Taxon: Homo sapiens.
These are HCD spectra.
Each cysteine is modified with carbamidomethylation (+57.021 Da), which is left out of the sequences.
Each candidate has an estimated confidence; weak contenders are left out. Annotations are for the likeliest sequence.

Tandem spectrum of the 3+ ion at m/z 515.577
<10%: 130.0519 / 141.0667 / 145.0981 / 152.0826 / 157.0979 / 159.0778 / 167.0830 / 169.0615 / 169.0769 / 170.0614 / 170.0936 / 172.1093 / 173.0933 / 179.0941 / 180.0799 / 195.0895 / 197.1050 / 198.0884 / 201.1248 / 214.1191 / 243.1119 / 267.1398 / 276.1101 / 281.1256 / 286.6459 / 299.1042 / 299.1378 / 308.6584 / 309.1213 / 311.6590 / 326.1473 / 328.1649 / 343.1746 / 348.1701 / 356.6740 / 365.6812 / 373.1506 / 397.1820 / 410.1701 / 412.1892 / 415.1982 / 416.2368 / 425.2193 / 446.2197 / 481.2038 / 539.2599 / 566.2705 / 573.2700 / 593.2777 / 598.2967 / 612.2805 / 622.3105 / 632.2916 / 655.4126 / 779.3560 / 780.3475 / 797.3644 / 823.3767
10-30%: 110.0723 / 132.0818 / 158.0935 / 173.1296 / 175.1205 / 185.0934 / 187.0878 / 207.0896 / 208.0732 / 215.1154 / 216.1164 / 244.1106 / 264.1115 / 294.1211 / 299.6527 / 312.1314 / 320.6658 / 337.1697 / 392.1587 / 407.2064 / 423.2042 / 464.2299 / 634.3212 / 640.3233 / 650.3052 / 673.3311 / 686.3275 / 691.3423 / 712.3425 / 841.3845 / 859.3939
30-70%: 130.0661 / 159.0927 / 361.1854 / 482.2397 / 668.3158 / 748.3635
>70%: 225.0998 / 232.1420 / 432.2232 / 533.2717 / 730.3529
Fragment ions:
175.1205 → y1 +R
232.1420 → y2 +G
361.1854 → y3 +E
432.2232 → y4 +A
533.2717 → y5 +T
267.1398 → y5^2
634.3212 → y6 +T
691.3423 → y7 +G
748.3635 → y8 +G
225.0998 → b2 +SH
312.1314 → b3 +S
425.2193 → b4 +L
482.2397 → b5 +G
668.3158 → b6 +W
797.3644 → b7 +E
158.0935 → y1-NH3
215.1154 → y2-NH3
343.1746 → y3-H2O
415.1982 → y4-NH3
308.6584 → y6-H2O^2
673.3311 → y7-H2O
337.1697 → y7-H2O^2
730.3529 → y8-H2O
365.6812 → y8-H2O^2
859.3939 → y9-H2O
207.0896 → b2-H2O
294.1211 → b3-H2O
407.2064 → b4-H2O
464.2299 → b5-H2O
650.3052 → b6-H2O
779.3560 → b7-H2O
197.1050 → a2
640.3233 → a6
141.0667 → GT-H2O internal
145.0981 → TA-CO internal
159.0778 → GT internal
173.0933 → TA internal
173.1296 → SL-CO internal
201.1248 → SL internal
216.1164 → GW-CO internal
244.1106 → GW internal
373.1506 → GWE internal
110.0723 → Imm-H
159.0927 → Imm-W
Peptide call: SHSLGWEGGTTAEGR, 0.99
Modified residues: none
Matched intensity: 70%
Bond coverage: 13 of 14
Order not shown by the fragments: S1-H2